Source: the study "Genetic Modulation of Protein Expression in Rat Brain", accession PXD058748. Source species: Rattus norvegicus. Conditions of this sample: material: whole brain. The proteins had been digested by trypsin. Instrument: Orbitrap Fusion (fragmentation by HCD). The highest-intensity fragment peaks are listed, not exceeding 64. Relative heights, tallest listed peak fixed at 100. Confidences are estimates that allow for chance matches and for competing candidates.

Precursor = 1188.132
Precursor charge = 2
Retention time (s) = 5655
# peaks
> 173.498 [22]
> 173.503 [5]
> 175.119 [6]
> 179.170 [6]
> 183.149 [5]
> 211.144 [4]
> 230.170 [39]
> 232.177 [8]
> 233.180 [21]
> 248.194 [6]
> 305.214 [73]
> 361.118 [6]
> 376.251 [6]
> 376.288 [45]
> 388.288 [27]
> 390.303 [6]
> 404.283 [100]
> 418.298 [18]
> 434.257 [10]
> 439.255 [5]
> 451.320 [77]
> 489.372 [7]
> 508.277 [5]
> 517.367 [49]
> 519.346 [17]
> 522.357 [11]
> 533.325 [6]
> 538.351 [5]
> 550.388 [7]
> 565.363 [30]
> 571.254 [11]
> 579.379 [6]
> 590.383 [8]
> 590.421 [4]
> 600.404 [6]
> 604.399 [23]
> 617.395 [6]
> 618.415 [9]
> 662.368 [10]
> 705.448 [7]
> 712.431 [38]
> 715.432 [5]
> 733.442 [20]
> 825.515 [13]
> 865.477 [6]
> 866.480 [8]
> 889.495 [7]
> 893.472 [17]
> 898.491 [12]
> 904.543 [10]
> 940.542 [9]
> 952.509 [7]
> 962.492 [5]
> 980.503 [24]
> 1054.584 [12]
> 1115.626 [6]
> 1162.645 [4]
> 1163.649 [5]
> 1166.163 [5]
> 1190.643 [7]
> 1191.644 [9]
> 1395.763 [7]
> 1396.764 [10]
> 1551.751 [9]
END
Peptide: [TMTpro]-VLSEC[Carbamidomethyl]SPLMNDIFNK[TMTpro] (very strong)
Modified residues: a TMTpro tag on the N-terminus, carbamidomethylation on C5 and a TMTpro tag on K15 | Molecular formula: C92[13C]14H173N21[15N]4O31S2 | Intensity explained: 65% | Taxon: Rattus norvegicus | Observed mass: 2374.249 Da | Order not shown by the fragments: P7-L8
Fragment matches:
ion	m/z
y1	451.320
y2	565.363
y3	712.431
y4	825.515
y5	940.542
y6	1054.584
y9	1395.763
b1	404.283
b2	517.367
b3	604.399
b4	733.442
b5	893.472
b6	980.503
b8	1190.643
b4-H2O	715.432
b6-H2O	962.492
a1	376.288
a2	489.372
a4	705.448
a5	865.477
a6	952.509
a8	1162.645
int. PL-CO	183.149
int. PL	211.144
int. MND	361.118
int. PLMND	571.254
whole tag	305.214
a8 13C	1163.649
b8 13C	1191.644
y9 13C	1396.764